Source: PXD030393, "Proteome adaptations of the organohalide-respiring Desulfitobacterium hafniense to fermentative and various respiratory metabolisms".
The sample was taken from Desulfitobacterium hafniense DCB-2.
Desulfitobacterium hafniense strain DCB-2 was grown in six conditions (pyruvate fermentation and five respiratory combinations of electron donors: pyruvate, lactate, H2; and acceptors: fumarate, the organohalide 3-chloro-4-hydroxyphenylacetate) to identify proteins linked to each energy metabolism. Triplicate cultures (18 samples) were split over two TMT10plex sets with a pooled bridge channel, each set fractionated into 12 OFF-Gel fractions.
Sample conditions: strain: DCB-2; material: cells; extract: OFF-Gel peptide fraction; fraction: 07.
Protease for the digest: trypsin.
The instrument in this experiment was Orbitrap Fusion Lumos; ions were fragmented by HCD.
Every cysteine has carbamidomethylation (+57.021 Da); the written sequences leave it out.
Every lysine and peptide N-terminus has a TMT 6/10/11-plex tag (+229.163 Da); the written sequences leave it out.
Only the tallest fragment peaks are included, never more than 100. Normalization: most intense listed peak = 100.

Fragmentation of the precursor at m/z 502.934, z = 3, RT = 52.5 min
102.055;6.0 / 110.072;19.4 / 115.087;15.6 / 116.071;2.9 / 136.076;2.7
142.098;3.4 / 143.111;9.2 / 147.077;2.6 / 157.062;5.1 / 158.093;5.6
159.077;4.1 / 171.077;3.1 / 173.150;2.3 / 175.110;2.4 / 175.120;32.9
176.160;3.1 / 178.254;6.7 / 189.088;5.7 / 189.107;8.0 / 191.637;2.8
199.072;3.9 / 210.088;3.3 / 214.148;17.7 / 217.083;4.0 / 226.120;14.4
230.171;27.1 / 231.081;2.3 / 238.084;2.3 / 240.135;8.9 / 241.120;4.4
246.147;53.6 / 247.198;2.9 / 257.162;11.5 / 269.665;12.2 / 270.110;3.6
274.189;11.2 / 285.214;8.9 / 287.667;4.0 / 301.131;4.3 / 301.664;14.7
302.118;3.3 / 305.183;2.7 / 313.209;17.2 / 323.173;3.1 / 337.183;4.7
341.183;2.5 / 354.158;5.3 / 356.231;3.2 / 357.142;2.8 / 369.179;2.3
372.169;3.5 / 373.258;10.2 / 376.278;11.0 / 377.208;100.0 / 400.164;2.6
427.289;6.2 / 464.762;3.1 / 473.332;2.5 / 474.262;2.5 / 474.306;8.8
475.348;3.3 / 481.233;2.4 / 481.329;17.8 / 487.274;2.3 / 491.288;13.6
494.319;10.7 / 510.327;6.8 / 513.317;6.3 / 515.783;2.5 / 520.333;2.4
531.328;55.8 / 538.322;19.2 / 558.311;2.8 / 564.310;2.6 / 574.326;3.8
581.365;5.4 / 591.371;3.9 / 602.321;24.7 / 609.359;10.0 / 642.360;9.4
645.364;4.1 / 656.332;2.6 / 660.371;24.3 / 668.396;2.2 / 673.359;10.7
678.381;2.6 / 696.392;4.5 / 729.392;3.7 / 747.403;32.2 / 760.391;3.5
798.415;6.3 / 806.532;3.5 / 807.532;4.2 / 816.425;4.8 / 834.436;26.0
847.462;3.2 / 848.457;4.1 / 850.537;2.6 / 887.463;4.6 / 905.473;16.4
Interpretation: M[Oxidation]PQASSEGTVVR
Confidence in the match: almost certain, 99%
Calculated monoisotopic mass: 1505.7711 Da; Explained intensity: 56%; Organism: Desulfitobacterium hafniense
Peak identities: 175.120 (y1 +R) | 274.189 (y2 +V) | 373.258 (y3 +V) | 474.306 (y4 +T) | 531.328 (y5 +G) | 660.371 (y6 +E) | 747.403 (y7 +S) | 834.436 (y8 +S) | 905.473 (y9 +A) | 377.208 (b1 +M[Oxidation]) | 474.262 (b2 +P) | 602.321 (b3 +Q) | 673.359 (b4 +A) | 760.391 (b5 +S) | 158.093 (y1-NH3) | 257.162 (y2-NH3) | 356.231 (y3-NH3) | 513.317 (y5-H2O) | 642.360 (y6-H2O) | 729.392 (y7-H2O) | 816.425 (y8-H2O) | 887.463 (y9-H2O) | 538.322 (b3-CH4SO) | 609.359 (b4-CH4SO) | 656.332 (b4-NH3) | 696.392 (b5-CH4SO) | 574.326 (a3) | 645.364 (a4) | 159.077 (internal-AS) | 189.088 (internal-SE-CO) | 199.072 (internal-SE-H2O) | 217.083 (internal-SE) | 226.120 (internal-PQ) | 102.055 (imm E) | 230.171 (whole tag)